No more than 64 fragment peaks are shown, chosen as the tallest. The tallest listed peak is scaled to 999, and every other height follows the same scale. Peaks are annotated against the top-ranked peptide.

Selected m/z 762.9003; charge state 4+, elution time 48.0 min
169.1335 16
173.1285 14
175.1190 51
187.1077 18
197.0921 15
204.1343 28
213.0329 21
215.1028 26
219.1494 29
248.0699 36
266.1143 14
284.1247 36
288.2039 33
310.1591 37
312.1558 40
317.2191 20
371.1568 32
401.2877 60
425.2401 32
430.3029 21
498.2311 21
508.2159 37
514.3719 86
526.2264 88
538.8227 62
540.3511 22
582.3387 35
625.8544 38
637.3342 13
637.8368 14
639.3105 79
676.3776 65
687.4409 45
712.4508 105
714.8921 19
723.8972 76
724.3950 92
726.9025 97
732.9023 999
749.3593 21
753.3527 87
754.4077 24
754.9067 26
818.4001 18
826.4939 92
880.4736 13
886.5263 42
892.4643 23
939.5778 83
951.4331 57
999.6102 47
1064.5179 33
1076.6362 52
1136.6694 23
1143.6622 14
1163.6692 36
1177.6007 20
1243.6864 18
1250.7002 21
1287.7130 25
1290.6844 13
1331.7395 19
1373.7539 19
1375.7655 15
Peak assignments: y1 +R (175.1190), y7 (818.4001), y12 (1373.7539), b2 +DV (215.1028), y23-NH3^2 (1287.7130), b2-H2O (197.0921), a2 (187.1077)
Peptide: DVQDLKVQLDTVSFSKSQVISQLEDAR
Estimated probability: 60%
Competing matches: none found
Neutral mass: 3047.572 Da

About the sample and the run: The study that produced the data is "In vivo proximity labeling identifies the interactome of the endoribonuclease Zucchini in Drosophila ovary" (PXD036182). Sample origin: Drosophila melanogaster. Recorded for this sample: material: ovary; genotype: transgenic Zucchini-TurboID; treatment: bait: Zucchini-TurboID; extract: streptavidin-enriched biotinylated peptides. Enzyme: trypsin. Instrument: Orbitrap Eclipse (fragmentation by HCD).